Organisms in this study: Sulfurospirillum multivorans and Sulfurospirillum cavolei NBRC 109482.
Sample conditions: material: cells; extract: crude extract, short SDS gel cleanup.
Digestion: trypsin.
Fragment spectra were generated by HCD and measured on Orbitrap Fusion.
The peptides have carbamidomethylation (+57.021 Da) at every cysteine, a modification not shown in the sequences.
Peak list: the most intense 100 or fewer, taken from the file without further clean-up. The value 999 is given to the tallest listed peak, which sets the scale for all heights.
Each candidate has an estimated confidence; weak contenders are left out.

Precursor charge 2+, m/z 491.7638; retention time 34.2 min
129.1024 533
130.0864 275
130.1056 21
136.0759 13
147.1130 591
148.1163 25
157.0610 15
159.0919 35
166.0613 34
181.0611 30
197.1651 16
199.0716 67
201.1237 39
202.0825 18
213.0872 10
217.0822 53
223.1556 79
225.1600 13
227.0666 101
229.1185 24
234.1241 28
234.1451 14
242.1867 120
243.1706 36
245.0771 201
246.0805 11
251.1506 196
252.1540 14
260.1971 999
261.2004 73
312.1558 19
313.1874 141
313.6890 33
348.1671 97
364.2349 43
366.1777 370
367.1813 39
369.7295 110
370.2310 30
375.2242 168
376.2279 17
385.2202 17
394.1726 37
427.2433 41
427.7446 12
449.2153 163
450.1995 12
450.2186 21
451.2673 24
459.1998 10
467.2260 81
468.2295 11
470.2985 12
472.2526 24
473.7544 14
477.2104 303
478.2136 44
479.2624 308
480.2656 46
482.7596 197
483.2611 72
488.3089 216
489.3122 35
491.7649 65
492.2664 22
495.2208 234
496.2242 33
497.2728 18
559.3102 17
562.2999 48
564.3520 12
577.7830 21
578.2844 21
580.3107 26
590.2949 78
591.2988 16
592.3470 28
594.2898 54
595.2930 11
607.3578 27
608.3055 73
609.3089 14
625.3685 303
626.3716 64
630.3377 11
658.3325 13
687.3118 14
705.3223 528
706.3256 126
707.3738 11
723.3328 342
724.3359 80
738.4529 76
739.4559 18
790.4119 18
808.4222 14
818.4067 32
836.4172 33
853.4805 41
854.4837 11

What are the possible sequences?
#1 EDIHIDLK, 0.99

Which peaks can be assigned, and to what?
147.11 → y1
260.20 → y2
375.22 → y3
488.31 → y4
625.37 → y5
313.19 → y5^2
738.45 → y6
369.73 → y6^2
853.48 → y7
427.24 → y7^2
245.08 → b2
495.22 → b4
608.31 → b5
723.33 → b6
836.42 → b7
129.10 → y1-H2O
130.09 → y1-NH3
242.19 → y2-H2O
243.17 → y2-NH3
470.30 → y4-H2O
607.36 → y5-H2O
227.07 → b2-H2O
477.21 → b4-H2O
590.29 → b5-H2O
705.32 → b6-H2O
818.41 → b7-H2O
217.08 → a2
467.23 → a4
580.31 → a5
808.42 → a7
482.76 → precursor-H2O^2
491.76 → precursor^2
201.12 → internal DI-CO
223.16 → internal IH-CO
229.12 → internal DI
251.15 → internal IH
364.23 → internal IHI
366.18 → internal DIH
479.26 → internal DIHI
130.11 → y1-H2O isotope
148.12 → y1 isotope
246.08 → b2 isotope
252.15 → internal IH isotope
261.20 → y2 isotope
313.69 → y5^2 isotope
367.18 → internal DIH isotope
370.23 → y6^2 isotope
376.23 → y3 isotope
427.74 → y7^2 isotope
468.23 → a4 isotope
478.21 → b4-H2O isotope
480.27 → internal DIHI isotope
483.26 → precursor-H2O^2 isotope
489.31 → y4 isotope
492.27 → precursor^2 isotope
496.22 → b4 isotope
591.30 → b5-H2O isotope
609.31 → b5 isotope
626.37 → y5 isotope
706.33 → b6-H2O isotope
724.34 → b6 isotope
739.46 → y6 isotope
854.48 → y7 isotope

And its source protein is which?
Heat-shock protein Hsp20 (CFH80_01095, A0A2D3WHF0, Sulfurospirillum cavolei), residues 60 to 67 (not unique: other genes encoding it, 1).

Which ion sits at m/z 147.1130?
You are looking at y1 at m/z 147.1130, which corresponds to the last residue (K), charge 1+.